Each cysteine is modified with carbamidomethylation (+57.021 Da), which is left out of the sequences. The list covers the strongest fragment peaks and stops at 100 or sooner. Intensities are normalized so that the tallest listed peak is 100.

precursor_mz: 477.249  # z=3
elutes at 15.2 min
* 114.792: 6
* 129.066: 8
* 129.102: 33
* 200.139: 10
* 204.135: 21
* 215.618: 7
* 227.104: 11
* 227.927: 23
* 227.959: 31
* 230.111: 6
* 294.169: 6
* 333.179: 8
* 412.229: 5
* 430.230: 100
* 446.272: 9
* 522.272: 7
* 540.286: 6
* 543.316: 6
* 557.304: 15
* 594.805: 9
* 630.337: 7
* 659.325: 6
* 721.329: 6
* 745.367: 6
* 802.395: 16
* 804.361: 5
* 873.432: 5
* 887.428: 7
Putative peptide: AKGATQAGDSIPEGK (99%)
Modified residues: none | Molecular formula: C59H100N18O23 | Calculated monoisotopic mass: 1428.7209 Da | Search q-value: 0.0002 | From protein: Thioredoxin-related transmembrane protein 2 (Tmx2, G5BLK0) | Position in protein: 264-278 | Measured neutral mass: 1428.725 Da | Residues whose order the peaks leave open: A1-K2, G3-Q6, D9-S10, G14-K15
Assigned peaks: 204.135 is y(2)+, 333.179 is y(3)+, 430.230 is y(4)+, 215.618 is y(4)++, 543.316 is y(5)+, 745.367 is y(7)+, 802.395 is y(8)+, 873.432 is y(9)+, 200.139 is b(2)+, 557.304 is b(6)+, 887.428 is b(10)+, 129.102 is y(1)-H2O+, 129.066 is internal GA, 227.104 is internal PE

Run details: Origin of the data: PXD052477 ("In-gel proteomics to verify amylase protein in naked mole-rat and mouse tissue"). Species in the dataset: Mus musculus and Heterocephalus glaber. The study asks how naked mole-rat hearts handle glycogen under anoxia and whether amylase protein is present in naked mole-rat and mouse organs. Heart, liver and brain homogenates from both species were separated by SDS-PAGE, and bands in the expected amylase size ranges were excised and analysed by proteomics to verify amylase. Sample details: extract: in-gel tryptic digest. Protease: trypsin. Instrument = Orbitrap Exploris 480; fragmentation = HCD.